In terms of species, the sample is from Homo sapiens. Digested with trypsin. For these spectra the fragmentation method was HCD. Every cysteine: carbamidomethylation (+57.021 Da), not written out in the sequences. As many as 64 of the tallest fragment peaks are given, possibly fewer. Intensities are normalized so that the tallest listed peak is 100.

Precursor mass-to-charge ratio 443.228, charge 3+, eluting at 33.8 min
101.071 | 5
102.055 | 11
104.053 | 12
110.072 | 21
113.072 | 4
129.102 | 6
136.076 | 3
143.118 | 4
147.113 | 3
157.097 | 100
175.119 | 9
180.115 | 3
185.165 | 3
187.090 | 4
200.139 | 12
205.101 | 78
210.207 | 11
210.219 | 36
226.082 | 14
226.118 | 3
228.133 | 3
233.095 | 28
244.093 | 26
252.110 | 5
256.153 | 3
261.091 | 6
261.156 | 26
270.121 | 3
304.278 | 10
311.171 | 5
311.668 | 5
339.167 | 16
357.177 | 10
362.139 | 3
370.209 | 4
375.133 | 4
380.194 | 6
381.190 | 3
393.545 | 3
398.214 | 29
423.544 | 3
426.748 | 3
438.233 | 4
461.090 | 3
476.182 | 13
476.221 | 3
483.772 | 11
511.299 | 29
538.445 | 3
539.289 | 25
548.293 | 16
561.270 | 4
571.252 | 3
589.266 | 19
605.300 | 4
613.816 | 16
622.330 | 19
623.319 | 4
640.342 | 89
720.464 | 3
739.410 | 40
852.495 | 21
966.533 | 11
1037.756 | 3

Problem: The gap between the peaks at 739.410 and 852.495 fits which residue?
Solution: Gap of 113.085 observed, consistent with residue mass 113.084 for leucine or isoleucine (L/I).

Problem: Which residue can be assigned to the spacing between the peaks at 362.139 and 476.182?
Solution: With a residue mass of 114.043, asparagine (N) matches the gap of 114.043.

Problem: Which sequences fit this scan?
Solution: TMENLVELHNK
Est. probability: 0.99

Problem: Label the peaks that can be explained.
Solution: 147.113 y1 | 261.156 y2 | 398.214 y3 | 511.299 y4 | 256.153 y4 2+ | 640.342 y5 | 739.410 y6 | 370.209 y6 2+ | 852.495 y7 | 426.748 y7 2+ | 966.533 y8 | 483.772 y8 2+ | 548.293 y9 2+ | 613.816 y10 2+ | 233.095 b2 | 362.139 b3 | 476.182 b4 | 589.266 b5 | 129.102 y1-H2O | 381.190 y3-NH3 | 622.330 y5-H2O | 623.319 y5-NH3 | 311.668 y5-H2O 2+ | 539.289 y9-H2O 2+ | 605.300 y10-NH3 2+ | 571.252 b5-H2O | 205.101 a2 | 561.270 a5 | 200.139 internal-NL-CO | 226.082 internal-EN-H2O | 228.133 internal-NL | 244.093 internal-EN | 252.110 internal-HN | 261.091 internal-ME | 339.167 internal-ENL-H2O | 357.177 internal-ENL | 375.133 internal-MEN | 380.194 internal-ELH | 102.055 immonium E | 104.053 immonium M | 110.072 immonium H

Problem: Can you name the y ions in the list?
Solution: y1, y2, y3, y4, y5, y6, y7, y8, y9 and y10.

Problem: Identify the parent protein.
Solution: Tubby-related protein 3 (TULP3, O75386), residues 354 to 364.

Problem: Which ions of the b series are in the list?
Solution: b2, b3, b4 and b5.

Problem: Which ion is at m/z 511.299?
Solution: m/z 511.299 corresponds to y4, i.e. the last 4 residues (LHNK), charge 1+.